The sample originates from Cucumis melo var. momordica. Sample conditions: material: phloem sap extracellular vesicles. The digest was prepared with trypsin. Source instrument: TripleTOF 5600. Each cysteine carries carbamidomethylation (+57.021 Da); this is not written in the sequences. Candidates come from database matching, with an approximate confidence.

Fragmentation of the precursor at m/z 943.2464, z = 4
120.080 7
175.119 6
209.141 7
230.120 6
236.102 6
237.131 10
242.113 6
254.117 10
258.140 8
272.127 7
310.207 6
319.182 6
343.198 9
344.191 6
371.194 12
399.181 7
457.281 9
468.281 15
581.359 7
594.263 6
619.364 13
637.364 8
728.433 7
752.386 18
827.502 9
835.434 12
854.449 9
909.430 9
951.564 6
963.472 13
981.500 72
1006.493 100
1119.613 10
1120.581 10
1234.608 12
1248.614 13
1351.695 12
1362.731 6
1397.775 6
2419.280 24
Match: HVVSTIDTQPSSVPGSILIFVSGSIEIPEEEHPLR
Probability: 90%
Alternatives: nothing close
PTMs: none | Calculated mass: 3768.9574 Da | Error: -0.2 ppm | Bond coverage: 9 of 34 | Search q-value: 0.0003 | Protein match: Nuclear transport factor 2 (E5676_scaffold248G005990, A0A5D3BKX8) | Position in protein: 65-99 | Measured neutral mass: 3768.956 Da | Residues whose order the peaks leave open: H1-V2, V3-I6, T8-Q9, P10-V13, P14-I25, E26-I27, E29-L34
Fragment ions:
1006.493,y8
981.500,b9
2419.280,y22
752.386,b7
468.281,PGSIL internal
963.472,b9-18
1248.614,y10
619.364,b6-18
1351.695,b13
371.194,PSSV internal
835.434,b8-18
1234.608,b12-18
237.131,b2
909.430,y7
637.364,b6
209.141,a2
581.359,PGSILI internal
120.080,Imm-F
175.119,y1
242.113,PGS internal
319.182,b6(2+)